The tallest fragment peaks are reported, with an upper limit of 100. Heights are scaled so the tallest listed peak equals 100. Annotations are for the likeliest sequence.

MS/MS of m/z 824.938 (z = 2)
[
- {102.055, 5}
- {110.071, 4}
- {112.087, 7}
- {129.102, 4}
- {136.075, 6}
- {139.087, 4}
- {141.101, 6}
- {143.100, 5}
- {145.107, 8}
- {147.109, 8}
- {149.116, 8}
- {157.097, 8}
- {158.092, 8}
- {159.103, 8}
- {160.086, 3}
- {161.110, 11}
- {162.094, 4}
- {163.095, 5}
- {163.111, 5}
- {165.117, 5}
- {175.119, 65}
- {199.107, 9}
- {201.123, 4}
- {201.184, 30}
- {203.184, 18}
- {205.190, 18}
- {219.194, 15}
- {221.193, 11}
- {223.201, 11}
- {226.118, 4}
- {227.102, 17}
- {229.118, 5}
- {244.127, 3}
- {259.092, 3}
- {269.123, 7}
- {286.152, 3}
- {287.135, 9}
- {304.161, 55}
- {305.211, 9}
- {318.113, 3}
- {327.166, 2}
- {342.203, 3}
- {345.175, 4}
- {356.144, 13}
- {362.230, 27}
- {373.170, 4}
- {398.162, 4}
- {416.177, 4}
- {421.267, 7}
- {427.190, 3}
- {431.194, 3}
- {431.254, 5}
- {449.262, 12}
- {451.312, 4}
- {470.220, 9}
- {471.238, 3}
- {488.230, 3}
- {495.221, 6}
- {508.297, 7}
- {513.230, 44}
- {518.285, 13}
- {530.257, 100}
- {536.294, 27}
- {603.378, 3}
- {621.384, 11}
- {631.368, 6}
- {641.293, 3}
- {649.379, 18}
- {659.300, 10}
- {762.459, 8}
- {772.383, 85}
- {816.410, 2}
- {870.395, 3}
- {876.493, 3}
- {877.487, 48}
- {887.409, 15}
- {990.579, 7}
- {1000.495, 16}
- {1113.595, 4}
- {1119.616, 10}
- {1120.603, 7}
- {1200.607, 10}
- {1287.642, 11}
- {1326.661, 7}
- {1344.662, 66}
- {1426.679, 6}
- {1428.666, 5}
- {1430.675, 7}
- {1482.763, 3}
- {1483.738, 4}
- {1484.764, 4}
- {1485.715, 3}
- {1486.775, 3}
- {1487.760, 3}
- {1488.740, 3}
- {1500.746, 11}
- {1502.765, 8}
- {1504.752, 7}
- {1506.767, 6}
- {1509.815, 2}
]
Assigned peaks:
* 530.257 = y4
* 772.383 = y6
* 175.119 = y1
* 304.161 = y2
* 877.487 = b6
* 513.230 = y4-17
* 536.294 = b3
* 362.230 = b1
* 649.379 = b4
* 227.102 = internal-EP
* 1000.495 = y8
* 887.409 = y7
* 518.285 = b3-18
* 356.144 = internal-EPE
* 449.262 = b2
* 621.384 = a4
* 1287.642 = y11
* 659.300 = y5
* 1119.616 = b8
* 1200.607 = y10
* 305.211 = whole tag
* 199.107 = internal-EP-28
* 287.135 = y2-17
* 158.092 = y1-17
* 762.459 = b5
* 508.297 = a3
* 112.087 = immonium R-17
* 990.579 = b7
* 421.267 = a2
* 631.368 = b4-18
* 102.055 = immonium E
* 229.118 = internal-LD
* 431.254 = b2-18
* 416.177 = y3-17
* 201.123 = internal-SI
* 342.203 = internal-ILD
* 286.152 = y2-18
* 870.395 = y7-17
* 641.293 = y5-18
* 259.092 = internal-EE
ID: (+304.21)-GSSILDLEPEER
Confidence: high
Calculated monoisotopic mass: 1647.8622 Da | Cleavages seen: 10 of 11 | From protein: Iron-sulfur cluster formation ABC transporter ATP-binding subunit (sufC, A0A6B9XU34) | Protein positions: 70-81 | Organism: Phaeodactylum tricornutum | Stretches of unproven order: P9-E10

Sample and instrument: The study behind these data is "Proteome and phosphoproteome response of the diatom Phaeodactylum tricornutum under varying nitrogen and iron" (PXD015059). Sample species: Phaeodactylum tricornutum. Sample details: material: cells. Peptides were produced with trypsin as the protease. Recorded on LTQ Orbitrap Velos.